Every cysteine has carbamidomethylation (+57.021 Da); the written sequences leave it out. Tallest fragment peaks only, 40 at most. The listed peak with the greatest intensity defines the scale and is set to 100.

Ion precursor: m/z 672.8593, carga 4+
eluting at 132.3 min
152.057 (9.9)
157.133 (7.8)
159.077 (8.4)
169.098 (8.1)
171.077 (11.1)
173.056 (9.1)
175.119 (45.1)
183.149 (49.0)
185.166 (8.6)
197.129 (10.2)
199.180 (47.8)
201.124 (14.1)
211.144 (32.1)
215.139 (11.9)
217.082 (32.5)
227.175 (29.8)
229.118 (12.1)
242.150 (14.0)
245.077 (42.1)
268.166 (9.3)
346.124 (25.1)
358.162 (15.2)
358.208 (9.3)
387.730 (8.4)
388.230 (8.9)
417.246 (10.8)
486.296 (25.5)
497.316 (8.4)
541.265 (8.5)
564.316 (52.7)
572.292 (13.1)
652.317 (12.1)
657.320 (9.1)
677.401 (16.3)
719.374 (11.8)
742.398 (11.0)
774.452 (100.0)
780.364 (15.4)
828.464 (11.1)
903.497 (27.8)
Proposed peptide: LITDELGPLADEYKQVEPLFIER 90%
Calculated mass: 2687.4058 Da; Mass error: +0.9 ppm; Explained intensity: 76%; Bond coverage: 9 of 22; Protein: Penicillin amidase family protein (SPO2078, Q5LRP7); Residues: 626-648; Taxon: Ruegeria pomeroyi; Order not fixed by the main ion series: T3-E5, L6-G7, P8-V16, I21-E22
Explained peaks: 175.119 y1, 183.149 int(PL-28), 197.129 int(IT-18), 199.180 a2, 201.124 int(VE-28), 211.144 int(PL), 215.139 int(IT), 217.082 int(TD), 227.175 b2, 229.118 int(VE), 245.077 int(DE), 268.166 int(LGP), 346.124 int(TDE), 358.162 int(DEL), 387.730 y6^2+, 417.246 y3, 564.316 y4, 572.292 b5, 677.401 y5, 742.398 b7, 774.452 y6, 903.497 y7

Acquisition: The study's record names Alteromonas macleodii and Ruegeria pomeroyi DSS-3. Experimental condition: strain: DSS-3; material: cells; medium: acetate. Proteins were digested with trypsin. Instrument: Orbitrap Fusion.